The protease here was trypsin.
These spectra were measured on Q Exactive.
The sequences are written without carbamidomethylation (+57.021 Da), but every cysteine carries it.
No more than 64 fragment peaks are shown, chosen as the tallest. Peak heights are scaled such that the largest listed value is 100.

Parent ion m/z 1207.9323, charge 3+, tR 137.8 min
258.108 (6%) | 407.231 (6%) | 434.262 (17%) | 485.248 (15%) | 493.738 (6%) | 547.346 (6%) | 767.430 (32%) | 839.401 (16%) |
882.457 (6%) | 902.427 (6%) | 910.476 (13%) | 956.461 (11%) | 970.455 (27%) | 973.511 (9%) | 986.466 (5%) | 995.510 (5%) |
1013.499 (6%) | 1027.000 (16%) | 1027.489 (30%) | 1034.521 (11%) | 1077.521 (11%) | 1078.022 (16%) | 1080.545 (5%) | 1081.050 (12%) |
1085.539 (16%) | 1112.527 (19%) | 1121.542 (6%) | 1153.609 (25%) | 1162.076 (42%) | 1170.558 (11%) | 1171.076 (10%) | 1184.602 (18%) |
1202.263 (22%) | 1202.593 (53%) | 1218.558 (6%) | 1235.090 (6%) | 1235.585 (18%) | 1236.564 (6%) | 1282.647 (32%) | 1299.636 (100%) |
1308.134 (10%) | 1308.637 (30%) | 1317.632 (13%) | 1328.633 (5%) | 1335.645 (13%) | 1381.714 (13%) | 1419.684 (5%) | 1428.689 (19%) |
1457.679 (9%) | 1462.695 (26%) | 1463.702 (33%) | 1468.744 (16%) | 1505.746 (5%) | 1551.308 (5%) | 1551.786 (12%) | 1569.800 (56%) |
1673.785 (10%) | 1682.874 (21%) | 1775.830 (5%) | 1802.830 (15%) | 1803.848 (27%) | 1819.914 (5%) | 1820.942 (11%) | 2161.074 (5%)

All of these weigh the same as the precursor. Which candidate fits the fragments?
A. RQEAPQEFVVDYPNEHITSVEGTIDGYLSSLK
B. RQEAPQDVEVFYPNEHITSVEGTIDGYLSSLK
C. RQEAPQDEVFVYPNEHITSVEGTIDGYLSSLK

A - RQEAPQEFVVDYPNEHITSVEGTIDGYLSSLK.

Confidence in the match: 0.99
Peak assignments:
- y(4), 434.262
- y(5) +L, 547.346
- y(7) +GY, 767.430
- y(8) +D, 882.457
- y(11) +GTI, 1153.609
- y(12) +E, 1282.647
- y(13) +V, 1381.714
- y(14) +S, 1468.744
- y(15) +T, 1569.800
- y(16) +I, 1682.874
- y(17)++ +H, 910.476
- y(20)++ +PNE, 1080.545
- y(21)++ +Y, 1162.076
- b(4), 485.248
- b(7) +PQE, 839.401
- b(8) +F, 986.466
- b(8)++, 493.738
- b(9) +V, 1085.539
- b(10) +V, 1184.602
- b(11) +D, 1299.636
- b(12) +Y, 1462.695
- b(14) +PN, 1673.785
- b(15) +E, 1802.830
- b(16)++ +H, 970.455
- b(17)++ +I, 1027.000
- b(18)++ +T, 1077.521
- b(20)++ +SV, 1170.558
- b(21)++ +E, 1235.090
- y(15)-H2O, 1551.786
- b(19)-NH3++, 1112.527
- b(25)-NH3++, 1419.684
- p-NH3+++, 1202.263
- internal QE, 258.108
- b(18)++ 13C, 1078.022
- y(20)++ 13C, 1081.050
- p-NH3+++ 13C, 1202.593
- b(12) 13C, 1463.702
- b(15) 13C, 1803.848